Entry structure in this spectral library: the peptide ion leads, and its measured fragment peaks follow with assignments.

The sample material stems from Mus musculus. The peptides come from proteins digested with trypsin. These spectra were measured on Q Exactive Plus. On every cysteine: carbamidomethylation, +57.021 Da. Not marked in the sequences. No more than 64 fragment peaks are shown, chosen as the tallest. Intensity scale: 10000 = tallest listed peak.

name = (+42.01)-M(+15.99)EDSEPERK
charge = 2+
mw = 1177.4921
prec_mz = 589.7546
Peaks
- 84.081 : 1697 imm. K-NH3
- 97.491 : 207
- 98.060 : 3264
- 102.055 : 900 imm. E
- 110.072 : 215
- 112.087 : 165 imm. R-NH3
- 129.102 : 2150 y1-H2O
- 130.086 : 648 y1-NH3
- 136.075 : 380
- 147.113 : 922 y1
- 148.042 : 444
- 159.077 : 470
- 162.058 : 1044 a1
- 175.119 : 540
- 187.071 : 622
- 190.053 : 10000 b1
- 199.071 : 425 internal-SE-H2O
- 209.103 : 416
- 213.086 : 230
- 217.082 : 482 internal-SE
- 227.067 : 380 internal-ED-H2O
- 227.102 : 504 internal-EP
- 234.145 : 172
- 245.076 : 394 internal-ED
- 248.160 : 559
- 255.098 : 832 b2-CH4SO
- 258.108 : 185
- 303.214 : 1111 y2
- 314.099 : 740 internal-EDS-H2O
- 319.095 : 209 b2
- 332.108 : 179 internal-EDS
- 370.122 : 909 b3-CH4SO
- 373.195 : 556 y6++
- 401.215 : 646
- 425.131 : 171
- 430.707 : 529 y7++
- 439.150 : 210
- 443.141 : 191
- 456.256 : 167
- 461.240 : 389
- 486.227 : 700 y8-H2O++
- 493.707 : 222
- 495.230 : 1227 y8++
- 497.227 : 167
- 511.298 : 170 y4-H2O
- 512.288 : 173
- 529.309 : 5459 y4
- 548.750 : 680
- 557.261 : 195
- 557.753 : 4023 prec-CH4SO++
- 568.748 : 175
- 580.750 : 517 prec-H2O++
- 617.287 : 402
- 658.350 : 755 y5
- 727.367 : 179 y6-H2O
- 732.306 : 217
- 745.383 : 3655 y6
- 842.398 : 211 y7-H2O
- 843.361 : 437
- 860.409 : 2360 y7
- 861.374 : 820
- 887.427 : 168
- 971.442 : 961 y8-H2O
- 989.452 : 3877 y8
$$$$
Est. probability: 0.99

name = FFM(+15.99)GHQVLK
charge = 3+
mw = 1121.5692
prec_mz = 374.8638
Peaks
- 84.045 : 526 imm. Q-NH3
- 84.081 : 2031 imm. K-NH3
- 86.097 : 4807 imm. L/I
- 97.065 : 212
- 101.017 : 395
- 102.055 : 276
- 103.054 : 334
- 104.053 : 237 imm. M
- 110.071 : 614 imm. H
- 112.087 : 394
- 120.081 : 10000 imm. F
- 129.102 : 2006 y1-H2O
- 130.086 : 1636 y1-NH3
- 136.075 : 356
- 141.102 : 661
- 147.112 : 2059 y1
- 157.097 : 1141
- 169.097 : 220
- 170.117 : 773
- 175.118 : 837
- 183.149 : 726
- 185.092 : 622
- 186.123 : 218
- 188.128 : 124
- 197.128 : 143
- 199.180 : 679
- 200.084 : 1050
- 203.117 : 123
- 204.134 : 1157
- 211.143 : 352
- 214.085 : 564
- 228.079 : 275
- 233.164 : 211
- 249.098 : 269
- 260.196 : 505 y2
- 261.159 : 418
- 267.107 : 286
- 267.148 : 742 a2
- 287.006 : 139
- 288.202 : 503
- 303.201 : 642
- 310.176 : 426
- 312.695 : 256 y5++
- 323.146 : 277 internal-GHQ
- 330.707 : 1545
- 339.107 : 536
- 344.663 : 253
- 358.067 : 411
- 358.211 : 128
- 382.725 : 458 y7-CH4SO++
- 414.722 : 256 y7++
- 417.247 : 220
- 450.270 : 1071
- 456.255 : 321
- 456.318 : 318
- 505.251 : 123
- 520.312 : 258
- 521.270 : 522
- 543.327 : 235
- 563.354 : 987
- 580.305 : 706
- 651.345 : 1051
- 652.331 : 335
- 681.402 : 581 y6
$$$$
Est. probability: 0.99

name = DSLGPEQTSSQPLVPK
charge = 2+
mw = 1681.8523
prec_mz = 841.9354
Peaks
- 127.086 : 233 internal-GP-CO
- 129.102 : 1411 y1-H2O
- 130.086 : 419 y1-NH3
- 136.075 : 3347
- 147.112 : 1064 y1
- 155.081 : 515 internal-GP
- 175.118 : 544
- 181.097 : 219
- 199.107 : 477 internal-PE-CO
- 203.065 : 517 b2
- 203.102 : 556
- 204.134 : 457
- 211.144 : 533 internal-PL
- 226.154 : 1427 y2-H2O
- 227.102 : 764 internal-PE
- 231.096 : 923
- 244.165 : 10000 y2
- 256.127 : 432
- 270.144 : 238
- 276.166 : 930
- 284.123 : 694 internal-GPE
- 290.114 : 369
- 292.129 : 858
- 298.140 : 826 b3-H2O
- 301.151 : 209
- 310.212 : 527 internal-PLV
- 336.117 : 467
- 343.233 : 708 y3
- 355.160 : 1210 b4-H2O
- 373.169 : 203 b4
- 376.118 : 213
- 405.208 : 473
- 412.180 : 550 internal-GPEQ
- 513.781 : 258
- 553.369 : 2256 y5
- 612.336 : 254
- 646.839 : 237 y12-H2O++
- 655.851 : 647 y12++
- 686.362 : 276
- 713.377 : 202
- 728.430 : 2637
- 740.319 : 199
- 758.324 : 219
- 768.459 : 510 y7
- 815.468 : 1565
- 817.459 : 222
- 835.418 : 778
- 855.488 : 1420 y8
- 916.510 : 2776
- 956.540 : 2095 y9
- 966.451 : 716
- 1025.483 : 224
- 1027.551 : 210
- 1044.553 : 531
- 1045.571 : 204
- 1067.561 : 834 y10-NH3
- 1084.604 : 806 y10
- 1124.554 : 533
- 1194.568 : 233
- 1213.638 : 267 y11
- 1310.695 : 809 y12
- 1323.625 : 239
- 1367.720 : 518 y13
- 1368.704 : 213
$$$$
Est. probability: 0.99

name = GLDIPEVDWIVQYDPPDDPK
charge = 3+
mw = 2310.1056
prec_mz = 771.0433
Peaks
- 159.091 : 604 imm. W
- 171.113 : 1946 b2
- 199.107 : 495 internal-PE-CO
- 201.123 : 1464 internal-LD-CO
- 211.107 : 114
- 213.086 : 247 internal-DP
- 214.154 : 210
- 226.155 : 416 y2-H2O
- 227.102 : 1594 internal-PE
- 228.134 : 754 internal-VQ
- 229.117 : 359 internal-LD
- 244.165 : 3416 y2
- 247.107 : 113
- 272.175 : 208 internal-WI-CO
- 275.101 : 188
- 286.139 : 4922 b3
- 300.170 : 187 internal-WI
- 302.113 : 710 internal-DW
- 310.139 : 298 internal-DPP
- 326.171 : 1305 internal-DIP
- 328.112 : 430 internal-PDD
- 353.218 : 219
- 358.207 : 216
- 371.228 : 1198 a4
- 389.144 : 243
- 399.224 : 392 b4
- 401.182 : 239 internal-VDW
- 407.156 : 347 internal-QYD
- 415.196 : 768 internal-DWI
- 425.166 : 6143 internal-DPPD
- 441.197 : 2197 internal-PEVD
- 474.215 : 114 y4
- 506.224 : 114 internal-VQYD
- 514.264 : 449 internal-VDWI
- 528.206 : 222
- 540.198 : 370
- 571.272 : 765 y5
- 583.290 : 192
- 599.282 : 955
- 611.300 : 269
- 627.275 : 1333 internal-PEVDW
- 650.318 : 602 y6-H2O
- 668.323 : 10000 y6
- 700.331 : 117
- 703.254 : 356
- 712.368 : 453
- 722.354 : 245
- 724.383 : 192 b7
- 740.360 : 1170 internal-PEVDWI
- 783.349 : 533 y7
- 813.304 : 271
- 831.316 : 374
- 839.433 : 679
- 905.471 : 195
- 912.410 : 219
- 930.384 : 457
- 946.417 : 606 y8
- 967.488 : 301
- 1025.487 : 450 b9
- 1057.450 : 306 y9-NH3
- 1074.473 : 376 y9
- 1138.569 : 275 b10
- 1173.534 : 392 y10
- 1286.630 : 199 y11
$$$$
Est. probability: 0.99